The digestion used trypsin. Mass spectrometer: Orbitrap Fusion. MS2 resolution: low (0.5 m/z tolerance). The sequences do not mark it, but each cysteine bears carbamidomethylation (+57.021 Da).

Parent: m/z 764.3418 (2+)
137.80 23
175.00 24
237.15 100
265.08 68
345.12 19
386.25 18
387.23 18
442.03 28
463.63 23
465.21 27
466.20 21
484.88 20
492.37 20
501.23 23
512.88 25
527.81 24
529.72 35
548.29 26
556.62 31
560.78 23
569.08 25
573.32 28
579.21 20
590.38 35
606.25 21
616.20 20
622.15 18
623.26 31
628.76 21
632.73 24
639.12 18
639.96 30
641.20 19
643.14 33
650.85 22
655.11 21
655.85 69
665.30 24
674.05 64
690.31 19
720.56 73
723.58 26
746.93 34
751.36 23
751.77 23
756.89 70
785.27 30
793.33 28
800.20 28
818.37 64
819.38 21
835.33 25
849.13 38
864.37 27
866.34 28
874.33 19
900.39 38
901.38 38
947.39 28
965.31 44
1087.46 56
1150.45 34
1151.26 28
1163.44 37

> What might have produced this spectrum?
TYISVDGGM(ox)SDNPR
Confidence: 0.99
Alternatives: n/a

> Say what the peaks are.
175.00 = y1 | 237.15 = a2 | 265.08 = b2 | 386.25 = y3 | 465.21 = b4 | 501.23 = y4 | 793.33 = b8 | 849.13 = y8 | 947.39 = y9-NH3 | 1150.45 = y11 | 1151.26 = y11 iso1